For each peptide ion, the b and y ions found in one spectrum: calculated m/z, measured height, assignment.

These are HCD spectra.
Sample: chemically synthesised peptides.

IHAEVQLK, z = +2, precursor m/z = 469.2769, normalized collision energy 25
147.113	4	y1
251.150	40	b2
260.197	3	y2
322.187	5	b3
339.682	1	b6 2+
388.255	1	y3
412.735	100	y7 2+
451.230	2	b4
487.324	3	y4
550.298	1	b5
616.366	5	y5
678.357	4	b6
687.404	41	y6
791.441	2	b7
824.462	2	y7

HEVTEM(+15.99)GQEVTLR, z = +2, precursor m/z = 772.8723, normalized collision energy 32
175.119	11	y1
267.109	100	b2
288.203	3	y2
366.177	27	b3
389.251	8	y3
467.225	6	b4
475.242	1	y8 2+
488.319	9	y4
596.267	8	b5
617.362	5	y5
743.303	3	b6
745.420	3	y6
802.442	18	y7
949.477	10	y8
1057.426	2	b9
1078.520	8	y9
1156.494	2	b10
1179.567	22	y10
1278.636	30	y11
1407.678	11	y12

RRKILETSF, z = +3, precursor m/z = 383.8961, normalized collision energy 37
157.108	2	b2 2+
166.086	100	y1
221.156	8	b3 2+
253.118	13	y2
277.698	7	b4 2+
313.210	8	b2
334.240	12	b5 2+
398.761	41	b6 2+
449.285	12	b7 2+
492.801	10	b8 2+
554.389	4	b4
796.515	2	b6
897.563	2	b7